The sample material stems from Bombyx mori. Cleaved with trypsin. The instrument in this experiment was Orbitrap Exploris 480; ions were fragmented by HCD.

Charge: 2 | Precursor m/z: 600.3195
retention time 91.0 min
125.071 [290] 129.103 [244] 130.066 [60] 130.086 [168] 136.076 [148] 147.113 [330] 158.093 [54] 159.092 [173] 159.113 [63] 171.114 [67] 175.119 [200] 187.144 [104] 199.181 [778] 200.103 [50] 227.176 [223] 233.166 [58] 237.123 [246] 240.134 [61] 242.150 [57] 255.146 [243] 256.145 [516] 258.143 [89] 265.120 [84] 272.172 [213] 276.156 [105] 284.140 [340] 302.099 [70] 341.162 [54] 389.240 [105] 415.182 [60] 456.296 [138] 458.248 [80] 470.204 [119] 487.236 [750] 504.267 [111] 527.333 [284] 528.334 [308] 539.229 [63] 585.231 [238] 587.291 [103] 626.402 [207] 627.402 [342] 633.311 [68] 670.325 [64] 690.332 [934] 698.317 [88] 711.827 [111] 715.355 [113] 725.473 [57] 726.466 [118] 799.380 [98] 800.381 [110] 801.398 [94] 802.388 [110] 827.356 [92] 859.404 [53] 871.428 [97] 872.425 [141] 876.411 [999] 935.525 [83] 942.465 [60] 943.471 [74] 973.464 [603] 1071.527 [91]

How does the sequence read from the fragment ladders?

The uncharged mass of the precursor at m/z 600.3195 (2+) is 1198.624 Da.

y series, C-terminal end first, starting from the mass of water plus a proton (19.018):
y1 147.113: +128.095 = K
y2 276.156: +129.043 = E
y3 389.240: +113.084 = L/I
y4 504.267: +115.027 = D
y5 633.311: +129.044 = E
y6 690.332: +57.021 = G
y7 876.411: +186.079 = W
y8 973.464: +97.053 = P
Final y -> MH+: 226.17 = possibly L/I + L/I

Together the steps give {226.17}PWGEDLEK, with each open stretch written as its mass. Leu and Ile weigh the same, so both are written L.

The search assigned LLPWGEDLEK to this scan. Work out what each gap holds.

226.17 Da is LL, whose residues add up to 226.168.
Peptide mass: 1198.623 Da (calculated).

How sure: confident, 99%
Labelled peaks: 129.103 is y1-H2O | 130.086 is y1-NH3 | 147.113 is y1 | 159.092 is immonium W | 199.181 is a2 | 227.176 is b2 | 256.145 is PW-CO internal | 258.143 is y2-H2O | 276.156 is y2 | 284.140 is PW internal | 302.099 is GED internal | 341.162 is PWG internal | 389.240 is y3 | 415.182 is GEDL internal | 470.204 is PWGE internal | 487.236 is y8^2 | 504.267 is y4 | 585.231 is PWGED internal | 633.311 is y5 | 690.332 is y6 | 698.317 is PWGEDL internal | 876.411 is y7 | 973.464 is y8